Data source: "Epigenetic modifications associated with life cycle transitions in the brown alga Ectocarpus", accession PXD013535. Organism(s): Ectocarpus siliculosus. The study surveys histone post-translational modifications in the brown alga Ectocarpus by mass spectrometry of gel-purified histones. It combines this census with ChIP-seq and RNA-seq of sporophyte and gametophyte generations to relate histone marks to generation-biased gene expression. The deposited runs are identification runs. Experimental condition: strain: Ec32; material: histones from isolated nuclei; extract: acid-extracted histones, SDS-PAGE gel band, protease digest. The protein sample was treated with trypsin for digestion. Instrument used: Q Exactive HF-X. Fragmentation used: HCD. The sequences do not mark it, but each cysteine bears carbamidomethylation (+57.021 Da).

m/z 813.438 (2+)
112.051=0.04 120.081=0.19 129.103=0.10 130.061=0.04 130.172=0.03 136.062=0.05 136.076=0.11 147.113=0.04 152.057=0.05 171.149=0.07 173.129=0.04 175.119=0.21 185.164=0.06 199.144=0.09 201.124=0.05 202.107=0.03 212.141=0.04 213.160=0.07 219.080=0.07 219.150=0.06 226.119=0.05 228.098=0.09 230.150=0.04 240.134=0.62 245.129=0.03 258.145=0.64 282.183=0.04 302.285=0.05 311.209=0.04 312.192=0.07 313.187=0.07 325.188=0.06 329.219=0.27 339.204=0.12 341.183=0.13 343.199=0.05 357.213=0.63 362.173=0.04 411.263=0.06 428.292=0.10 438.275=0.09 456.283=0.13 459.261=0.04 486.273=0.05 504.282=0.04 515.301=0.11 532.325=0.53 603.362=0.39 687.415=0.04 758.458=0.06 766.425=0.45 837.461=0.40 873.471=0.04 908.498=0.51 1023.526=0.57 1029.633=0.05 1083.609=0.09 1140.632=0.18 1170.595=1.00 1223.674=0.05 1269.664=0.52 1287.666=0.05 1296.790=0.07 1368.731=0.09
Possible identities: {"GSIVVFDAAYAPFIR": "high"}
Modified residues: none; Chemical formula: C78H116N18O20; Calculated mass: 1624.8613 Da; Explained intensity: 70%; Bonds covered: 8 of 14; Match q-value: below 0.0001; Protein: LL-diaminopimelate aminotransferase diaminopimelate aminotransferase (DAPAT, D7FJC6); Location: 272-286; Species: Ectocarpus siliculosus; Neutral mass: 1624.861 Da
Fragment ions:
y(1) 175.119
y(4) 532.325
y(6) 766.425
y(7) 837.461
y(8) 908.498
y(10) 1170.595
y(11) 1269.664
y(12) 1368.731
b(3) 258.145
b(4) 357.213
b(5) 456.283
y(4)-NH3 515.301
b(3)-H2O 240.134
b(4)-H2O 339.204
b(5)-H2O 438.275
a(3) 230.150
a(4) 329.219
internal VV-CO 171.149
internal SI-CO 173.129
internal IV-CO 185.164
internal VV 199.144
internal SI 201.124
internal IV 213.160
internal PF 245.129
internal VFD 362.173
Imm-F 120.081
Imm-Y 136.076